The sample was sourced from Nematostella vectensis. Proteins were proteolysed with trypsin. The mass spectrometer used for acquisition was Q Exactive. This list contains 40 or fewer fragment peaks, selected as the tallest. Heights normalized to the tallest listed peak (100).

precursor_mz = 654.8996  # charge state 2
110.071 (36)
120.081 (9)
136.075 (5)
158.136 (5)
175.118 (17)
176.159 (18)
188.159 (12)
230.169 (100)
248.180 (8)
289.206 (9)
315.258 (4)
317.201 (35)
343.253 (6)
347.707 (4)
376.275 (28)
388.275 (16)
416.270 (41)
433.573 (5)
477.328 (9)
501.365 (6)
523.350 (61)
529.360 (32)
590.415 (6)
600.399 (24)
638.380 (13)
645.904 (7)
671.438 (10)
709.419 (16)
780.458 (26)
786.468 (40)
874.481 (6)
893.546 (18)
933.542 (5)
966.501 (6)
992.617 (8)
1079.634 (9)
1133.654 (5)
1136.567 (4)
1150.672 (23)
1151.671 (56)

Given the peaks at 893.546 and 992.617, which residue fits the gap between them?
Here the gap is 99.071, a match for valine (V) with its residue mass of 99.068.

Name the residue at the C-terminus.
That is lysine (K).

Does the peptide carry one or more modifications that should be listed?
Modified: yes (a TMT 6/10/11-plex tag on the N-terminus and a TMT 6/10/11-plex tag on K8).

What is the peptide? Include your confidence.
[TMT6plex]-SVIAADFK[TMT6plex]
Posterior probability: 0.99

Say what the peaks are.
120.081 = F immonium, 289.206 = a1, 317.201 = b1, 376.275 = y1, 388.275 = a2, 416.270 = b2, 501.365 = a3, 523.350 = y2, 529.360 = b3, 600.399 = b4, 638.380 = y3, 645.904 = p-H2O(2+), 671.438 = b5, 709.419 = y4, 780.458 = y5, 786.468 = b6, 893.546 = y6, 933.542 = b7, 992.617 = y7

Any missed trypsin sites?
Zero.